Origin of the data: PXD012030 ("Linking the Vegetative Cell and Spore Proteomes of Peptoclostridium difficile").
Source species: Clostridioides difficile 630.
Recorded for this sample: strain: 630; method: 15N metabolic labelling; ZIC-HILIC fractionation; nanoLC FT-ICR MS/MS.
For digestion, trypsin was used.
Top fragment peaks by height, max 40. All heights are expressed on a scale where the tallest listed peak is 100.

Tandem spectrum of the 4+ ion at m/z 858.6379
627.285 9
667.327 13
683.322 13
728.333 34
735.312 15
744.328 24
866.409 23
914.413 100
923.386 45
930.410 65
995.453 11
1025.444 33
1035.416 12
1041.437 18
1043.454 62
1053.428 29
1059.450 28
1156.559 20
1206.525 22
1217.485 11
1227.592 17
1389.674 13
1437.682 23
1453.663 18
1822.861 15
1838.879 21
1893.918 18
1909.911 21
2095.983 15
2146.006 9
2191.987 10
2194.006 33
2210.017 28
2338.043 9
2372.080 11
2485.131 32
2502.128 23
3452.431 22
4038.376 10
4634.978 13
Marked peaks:
  744.328 y6
  930.410 y7
  1059.450 y8
  683.322 b6
  1453.663 b13
  1838.879 b17
  1909.911 b18
  2095.983 b20
  2210.017 b21
  2502.128 b23
  866.409 y7-CH4SO
  995.453 y8-CH4SO
  1041.437 y8-H2O
  1389.674 b13-CH4SO
Peptide call: LLHDGM(+15.99)PSTEENLKDAAAGENYEWTDM(+15.99)YAK (prob. 45%); or LLHDGM(+15.99)PSTEENLKDAAAGENYEW(+15.99)TDMYAK (prob. 40%)
Same sequence; the site is what is uncertain.
Species: Clostridioides difficile